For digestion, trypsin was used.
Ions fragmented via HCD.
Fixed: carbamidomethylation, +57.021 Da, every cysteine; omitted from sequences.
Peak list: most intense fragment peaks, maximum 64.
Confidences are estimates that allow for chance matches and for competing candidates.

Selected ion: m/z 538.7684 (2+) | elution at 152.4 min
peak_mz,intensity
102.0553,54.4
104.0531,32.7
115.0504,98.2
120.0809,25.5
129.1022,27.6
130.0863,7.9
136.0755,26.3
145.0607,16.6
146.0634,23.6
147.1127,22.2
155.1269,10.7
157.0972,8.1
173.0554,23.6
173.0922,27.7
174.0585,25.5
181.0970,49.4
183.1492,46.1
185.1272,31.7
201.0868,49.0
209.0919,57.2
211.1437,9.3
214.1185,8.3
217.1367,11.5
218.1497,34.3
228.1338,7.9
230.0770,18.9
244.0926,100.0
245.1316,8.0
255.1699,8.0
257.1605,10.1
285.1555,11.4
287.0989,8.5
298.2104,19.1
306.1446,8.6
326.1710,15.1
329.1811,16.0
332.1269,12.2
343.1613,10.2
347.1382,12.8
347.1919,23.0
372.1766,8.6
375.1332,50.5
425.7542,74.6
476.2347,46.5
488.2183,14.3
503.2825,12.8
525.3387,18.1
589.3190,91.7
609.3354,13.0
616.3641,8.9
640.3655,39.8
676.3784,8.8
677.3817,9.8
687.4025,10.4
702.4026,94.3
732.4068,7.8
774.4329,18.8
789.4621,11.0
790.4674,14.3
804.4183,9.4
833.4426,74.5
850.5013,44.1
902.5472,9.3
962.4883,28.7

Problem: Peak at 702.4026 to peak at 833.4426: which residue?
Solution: Here the gap is 131.0400, a match for methionine (M) with its residue mass of 131.0405.

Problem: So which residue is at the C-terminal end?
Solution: Lysine (K).

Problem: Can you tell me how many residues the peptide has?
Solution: The peptide is 9 residues long.

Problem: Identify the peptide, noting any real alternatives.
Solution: [+43.0058]-AEMLLEEAK, probability 0.99

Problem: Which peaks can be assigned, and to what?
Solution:
102.0553 → imm. E
104.0531 → imm. M
115.0504 → b1
129.1022 → y1-18
130.0863 → y1-17
147.1127 → y1
173.0922 → internal EA-28
201.0868 → internal EA
217.1367 → internal ML-28
218.1497 → y2
244.0926 → b2
245.1316 → internal ML
329.1811 → y3-18
347.1382 → a3
347.1919 → y3
372.1766 → internal LEE
375.1332 → b3
476.2347 → y4
488.2183 → b4
589.3190 → y5
702.4026 → y6
833.4426 → y7
962.4883 → y8